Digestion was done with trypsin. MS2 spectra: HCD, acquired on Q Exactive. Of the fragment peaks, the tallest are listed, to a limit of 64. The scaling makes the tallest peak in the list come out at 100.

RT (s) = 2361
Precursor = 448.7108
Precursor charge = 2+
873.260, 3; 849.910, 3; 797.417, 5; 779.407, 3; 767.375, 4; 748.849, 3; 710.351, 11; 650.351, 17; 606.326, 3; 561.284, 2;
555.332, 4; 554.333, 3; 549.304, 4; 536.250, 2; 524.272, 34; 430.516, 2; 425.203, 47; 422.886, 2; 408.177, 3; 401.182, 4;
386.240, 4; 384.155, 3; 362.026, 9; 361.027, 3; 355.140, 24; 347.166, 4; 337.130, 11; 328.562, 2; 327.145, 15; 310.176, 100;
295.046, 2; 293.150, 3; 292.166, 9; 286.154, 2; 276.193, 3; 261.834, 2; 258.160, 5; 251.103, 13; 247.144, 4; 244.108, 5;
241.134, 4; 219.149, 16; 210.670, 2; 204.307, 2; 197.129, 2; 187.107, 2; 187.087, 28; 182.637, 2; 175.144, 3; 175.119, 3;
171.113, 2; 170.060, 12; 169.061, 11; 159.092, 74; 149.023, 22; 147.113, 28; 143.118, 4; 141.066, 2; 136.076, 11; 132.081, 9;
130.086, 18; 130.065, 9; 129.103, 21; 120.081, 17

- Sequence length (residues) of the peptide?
  Number of residues: 7.

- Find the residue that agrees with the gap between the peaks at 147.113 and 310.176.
  Taking the difference yields 163.063, in agreement with tyrosine (Y), residue mass 163.063.

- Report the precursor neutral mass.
  895.407 Da, from (m/z − 1.00728) × 2.

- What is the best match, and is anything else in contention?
  EGWVDYK (almost certain)

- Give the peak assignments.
  129.103 y1-H2O; 130.086 y1-NH3; 136.076 Y immonium; 147.113 y1; 159.092 W immonium; 169.061 b2-H2O; 244.108 internal-GW; 258.160 internal-WV-CO; 286.154 internal-WV; 292.166 y2-H2O; 293.150 y2-NH3; 310.176 y2; 347.166 y5-NH3^2; 355.140 b3-H2O; 401.182 internal-WVD; 408.177 y3-NH3; 425.203 y3; 524.272 y4; 710.351 y5; 767.375 y6

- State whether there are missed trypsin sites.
  None were missed.

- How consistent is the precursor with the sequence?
  A theoretical m/z of 448.7111 puts the error at -0.6 ppm.